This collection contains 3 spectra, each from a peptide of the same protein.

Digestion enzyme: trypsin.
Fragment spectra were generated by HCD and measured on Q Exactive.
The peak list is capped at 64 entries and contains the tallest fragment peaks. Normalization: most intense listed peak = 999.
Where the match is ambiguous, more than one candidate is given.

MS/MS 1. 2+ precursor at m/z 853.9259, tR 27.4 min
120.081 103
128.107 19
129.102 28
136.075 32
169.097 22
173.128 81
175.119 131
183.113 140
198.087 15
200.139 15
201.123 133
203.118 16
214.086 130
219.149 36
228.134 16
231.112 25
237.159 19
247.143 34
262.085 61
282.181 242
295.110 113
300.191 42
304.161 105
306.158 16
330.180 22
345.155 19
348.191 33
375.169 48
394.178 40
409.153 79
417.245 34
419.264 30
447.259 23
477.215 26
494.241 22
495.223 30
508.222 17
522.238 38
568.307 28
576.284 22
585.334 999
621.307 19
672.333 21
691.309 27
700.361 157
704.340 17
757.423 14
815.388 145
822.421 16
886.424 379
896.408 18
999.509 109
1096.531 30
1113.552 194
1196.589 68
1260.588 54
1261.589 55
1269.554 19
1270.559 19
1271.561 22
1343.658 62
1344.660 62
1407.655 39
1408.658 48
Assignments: 120.081: immonium F, 169.097: int PA, 173.128: a2, 175.119: y1, 183.113: b2-H2O, 200.139: int NL-CO, 201.123: b2, 219.149: int VF-CO, 228.134: int NL, 247.143: int VF, 262.085: int M[Oxidation]N, 282.181: b3-H2O, 295.110: int FM[Oxidation], 300.191: b3, 304.161: y2, 330.180: int TVF-H2O, 348.191: int TVF, 375.169: int M[Oxidation]NL, 394.178: int VFM[Oxidation], 409.153: int FM[Oxidation]N, 417.245: y3, 419.264: a4, 447.259: b4, 495.223: int TVFM[Oxidation], 508.222: int VFM[Oxidation]N, 522.238: int FM[Oxidation]NL, 568.307: y5-NH3, 576.284: b5-H2O, 585.334: y5, 691.309: b6-NH3, 700.361: y6, 757.423: b7-CH4SO, 815.388: y7, 886.424: y8, 999.509: y9, 1096.531: y10-NH3, 1113.552: y10, 1196.589: y11-CH4SO, 1260.588: y11, 1261.589: y11 isotope, 1343.658: y12-CH4SO, 1344.660: y12-CH4SO isotope, 1407.655: y12, 1408.658: y12 isotope
Candidates:
* VTVFM[Oxidation]NLADDPAIER 99%

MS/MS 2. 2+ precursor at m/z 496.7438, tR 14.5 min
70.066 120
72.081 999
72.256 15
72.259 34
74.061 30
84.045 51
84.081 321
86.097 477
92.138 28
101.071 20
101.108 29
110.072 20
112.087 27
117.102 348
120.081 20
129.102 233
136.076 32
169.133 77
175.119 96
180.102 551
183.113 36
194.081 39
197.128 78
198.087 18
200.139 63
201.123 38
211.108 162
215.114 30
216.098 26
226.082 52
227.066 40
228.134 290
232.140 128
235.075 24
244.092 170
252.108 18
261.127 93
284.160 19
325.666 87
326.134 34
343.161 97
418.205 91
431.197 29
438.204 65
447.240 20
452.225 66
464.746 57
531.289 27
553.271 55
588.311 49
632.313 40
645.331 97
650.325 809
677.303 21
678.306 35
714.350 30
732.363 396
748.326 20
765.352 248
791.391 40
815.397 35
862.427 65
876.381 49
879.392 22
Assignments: 84.045: immonium E-H2O, 86.097: immonium L/I, 112.087: immonium R-NH3, 175.119: y1, 197.128: b2-CH4SO, 215.114: y2-NH3, 226.082: int GEG-H2O, 228.134: int GGI, 232.140: y2, 244.092: int GEG, 261.127: b2, 284.160: b3-CH4SO, 418.205: y4, 431.197: y9-H2O 2+, 464.746: parent-CH4SO 2+, 531.289: y5, 588.311: y6, 632.313: b7, 645.331: y7, 714.350: y8-H2O, 732.363: y8, 815.397: y9-CH4SO, 879.392: y9
Candidates:
* LM[Oxidation]SGGIGEGR 99%

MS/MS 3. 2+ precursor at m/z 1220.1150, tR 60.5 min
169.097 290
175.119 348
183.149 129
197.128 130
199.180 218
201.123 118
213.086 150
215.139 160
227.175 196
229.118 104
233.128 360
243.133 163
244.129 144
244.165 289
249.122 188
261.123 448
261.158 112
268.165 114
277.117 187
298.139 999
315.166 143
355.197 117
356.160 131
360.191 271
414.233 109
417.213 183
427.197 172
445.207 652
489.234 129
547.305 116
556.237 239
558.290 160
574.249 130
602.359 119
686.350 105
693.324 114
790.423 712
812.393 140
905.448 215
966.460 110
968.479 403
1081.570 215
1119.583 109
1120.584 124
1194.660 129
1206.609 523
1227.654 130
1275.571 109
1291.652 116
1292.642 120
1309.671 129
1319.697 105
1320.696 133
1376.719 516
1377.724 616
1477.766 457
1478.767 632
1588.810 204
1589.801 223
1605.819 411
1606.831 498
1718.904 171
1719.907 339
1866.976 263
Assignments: 175.119: y1, 249.122: a2, 277.117: b2, 298.139: int PAE, 356.160: b3-H2O, 417.213: a4, 427.197: b4-H2O, 445.207: b4, 556.237: b5-H2O, 558.290: int PAEFI, 574.249: b5, 602.359: y5, 686.350: int PAEFIQ, 790.423: y7, 905.448: y8, 1119.583: y10, 1120.584: y10 isotope, 1206.609: y11, 1319.697: y12, 1320.696: y12 isotope, 1376.719: y13, 1377.724: y13 isotope, 1477.766: y14, 1478.767: y14 isotope, 1605.819: y15, 1606.831: y15 isotope, 1718.904: y16, 1719.907: y16 isotope
Candidates:
* EFPAEFIQTGISTIDGMNTLVR 99%

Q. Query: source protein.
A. A-type ATP synthase subunit B (atpB, O27035, Methanothermobacter thermautotrophicus).

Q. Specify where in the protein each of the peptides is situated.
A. EFPAEFIQTGISTIDGMNTLVR (127-148), VTVFMNLADDPAIER (212-226), LMSGGIGEGR (356-365).

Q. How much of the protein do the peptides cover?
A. The coverage comes to 47 of 463 residues, or 10%.